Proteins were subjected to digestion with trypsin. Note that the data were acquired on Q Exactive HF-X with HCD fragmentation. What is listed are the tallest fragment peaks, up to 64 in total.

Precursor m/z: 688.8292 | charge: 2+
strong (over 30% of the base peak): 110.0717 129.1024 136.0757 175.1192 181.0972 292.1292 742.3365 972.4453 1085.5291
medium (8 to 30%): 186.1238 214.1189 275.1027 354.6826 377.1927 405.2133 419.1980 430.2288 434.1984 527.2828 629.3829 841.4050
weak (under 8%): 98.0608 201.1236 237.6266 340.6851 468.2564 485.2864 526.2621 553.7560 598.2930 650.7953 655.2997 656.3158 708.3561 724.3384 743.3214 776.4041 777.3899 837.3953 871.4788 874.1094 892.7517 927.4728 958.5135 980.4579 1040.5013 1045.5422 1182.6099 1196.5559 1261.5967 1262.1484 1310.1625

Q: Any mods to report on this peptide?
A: Nope.

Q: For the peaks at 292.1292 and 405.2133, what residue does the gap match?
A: That is a gap of 113.0841, so it matches leucine or isoleucine (L/I) (residue mass 113.0841).

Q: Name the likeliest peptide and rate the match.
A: YQLMVSETSYR - confident, 99%

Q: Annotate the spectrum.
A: 136.0757: imm(Y), 175.1192: y1, 275.1027: b2-NH3, 292.1292: b2, 405.2133: b3, 526.2621: y4, 598.2930: y10-H2O^2, 655.2997: y5, 742.3365: y6, 841.4050: y7, 972.4453: y8, 1085.5291: y9, 1196.5559: y10-NH3

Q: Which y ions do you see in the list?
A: y1, y4, y5, y6, y7, y8 and y9.